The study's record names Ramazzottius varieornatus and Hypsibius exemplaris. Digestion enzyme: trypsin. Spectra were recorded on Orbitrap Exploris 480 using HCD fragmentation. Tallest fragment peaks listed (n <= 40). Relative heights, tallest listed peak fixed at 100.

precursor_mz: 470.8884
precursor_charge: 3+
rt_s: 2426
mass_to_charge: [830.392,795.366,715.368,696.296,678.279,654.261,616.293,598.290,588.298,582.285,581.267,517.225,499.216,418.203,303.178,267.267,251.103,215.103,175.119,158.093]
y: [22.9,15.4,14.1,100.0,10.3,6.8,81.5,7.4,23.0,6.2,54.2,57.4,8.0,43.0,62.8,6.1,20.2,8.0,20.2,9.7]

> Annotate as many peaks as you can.
y6 696.30, b6 616.29, y3 303.18, b5 517.23, y5 581.27, y4 418.20, a6 588.30, b8 830.39, y1 175.12, y7 795.37, b7 715.37, y6-H2O 678.28, y1-NH3 158.09, internal DV 215.10, b5-H2O 499.22, b6-H2O 598.29

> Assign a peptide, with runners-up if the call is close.
1. KGDTDVVDYDGAR 99%

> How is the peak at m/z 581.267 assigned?
The ion y5 accounts for m/z 581.267: the last 5 residues (YDGAR), charge 1+.

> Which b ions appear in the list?
b5, b6, b7 and b8.

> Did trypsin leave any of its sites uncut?
Cleavage did not occur after K1; the total is 1.